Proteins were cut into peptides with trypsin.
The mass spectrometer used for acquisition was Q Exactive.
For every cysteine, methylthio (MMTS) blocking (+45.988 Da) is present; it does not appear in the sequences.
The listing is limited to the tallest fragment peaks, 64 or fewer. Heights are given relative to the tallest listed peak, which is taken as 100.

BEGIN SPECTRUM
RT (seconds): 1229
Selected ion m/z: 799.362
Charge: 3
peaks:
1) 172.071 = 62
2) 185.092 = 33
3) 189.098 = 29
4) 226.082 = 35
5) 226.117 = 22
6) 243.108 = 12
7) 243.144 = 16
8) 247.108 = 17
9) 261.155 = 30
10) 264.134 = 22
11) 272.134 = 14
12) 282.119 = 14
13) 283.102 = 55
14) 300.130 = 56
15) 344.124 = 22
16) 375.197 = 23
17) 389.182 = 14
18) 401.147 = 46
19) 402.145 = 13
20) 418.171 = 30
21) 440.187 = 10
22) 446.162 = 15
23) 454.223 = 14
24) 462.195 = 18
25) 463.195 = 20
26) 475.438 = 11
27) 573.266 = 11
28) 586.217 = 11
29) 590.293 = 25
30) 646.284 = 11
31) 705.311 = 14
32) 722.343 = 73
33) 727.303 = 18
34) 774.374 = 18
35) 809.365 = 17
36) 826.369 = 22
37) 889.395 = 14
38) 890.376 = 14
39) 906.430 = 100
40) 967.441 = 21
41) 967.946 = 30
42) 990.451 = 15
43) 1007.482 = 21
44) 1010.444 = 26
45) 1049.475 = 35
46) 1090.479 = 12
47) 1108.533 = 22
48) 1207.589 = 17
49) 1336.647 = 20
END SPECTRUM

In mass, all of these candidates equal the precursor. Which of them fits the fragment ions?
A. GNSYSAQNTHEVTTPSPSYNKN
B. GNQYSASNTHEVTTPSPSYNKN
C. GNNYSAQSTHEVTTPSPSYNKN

B

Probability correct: 0.99
Assigned peaks:
- 906.430: y8
- 722.343: y6
- 172.071: b2
- 300.130: b3
- 283.102: b3-NH3
- 185.092: internal PS
- 261.155: y2
- 967.946: y18++ M+1
- 590.293: internal PSYNK
- 375.197: y3
- 1108.533: y10
- 1007.482: y9
- 967.441: y18++
- 463.195: b4
- 1336.647: y12
- 462.195: internal PSYN
- 1207.589: y11
- 809.365: y7
- 243.144: y2-H2O
- 990.451: y9-NH3
- 446.162: b4-NH3
- 272.134: a3
- 889.395: y8-NH3
- 705.311: y6-NH3
- 282.119: b3-H2O
- 243.108: internal NQ
- 646.284: internal PSPSYN
- 440.187: internal SNTH